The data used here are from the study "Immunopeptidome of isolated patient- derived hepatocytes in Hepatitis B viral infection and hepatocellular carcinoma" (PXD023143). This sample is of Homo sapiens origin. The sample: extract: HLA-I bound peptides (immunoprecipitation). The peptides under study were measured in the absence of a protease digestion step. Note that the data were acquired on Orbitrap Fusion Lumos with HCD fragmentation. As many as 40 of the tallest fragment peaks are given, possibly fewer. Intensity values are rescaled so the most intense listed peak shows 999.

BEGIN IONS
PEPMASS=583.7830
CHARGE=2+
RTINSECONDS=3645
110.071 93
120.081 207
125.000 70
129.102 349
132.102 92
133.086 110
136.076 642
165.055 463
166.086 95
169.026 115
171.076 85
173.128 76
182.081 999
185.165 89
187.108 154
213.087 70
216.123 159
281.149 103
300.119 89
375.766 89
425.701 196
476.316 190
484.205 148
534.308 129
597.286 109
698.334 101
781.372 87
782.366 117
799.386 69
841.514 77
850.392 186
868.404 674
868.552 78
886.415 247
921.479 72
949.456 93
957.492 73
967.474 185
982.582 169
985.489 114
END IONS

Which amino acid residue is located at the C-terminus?
That is tyrosine (Y).

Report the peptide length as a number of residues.
Residue count: 11.

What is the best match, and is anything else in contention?
LPSPSDTTSVY, 98%

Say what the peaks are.
136.076 immonium Y; 182.081 y1; 187.108 int. SV; 281.149 y2; 300.119 int. PSD; 484.205 int. PSPSD; 597.286 b6; 698.334 b7; 781.372 b8-18; 799.386 b8; 868.404 b9-18; 886.415 b9; 957.492 a10; 967.474 b10-18; 985.489 b10

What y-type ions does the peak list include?
y1 and y2.

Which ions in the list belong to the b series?
b6, b7, b8, b9 and b10.

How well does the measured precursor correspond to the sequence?
A theoretical m/z of 583.7824 puts the error at +1.0 ppm.

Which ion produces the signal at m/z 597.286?
That peak, m/z 597.286, is b6: the first 6 residues (LPSPSD), charge 1+.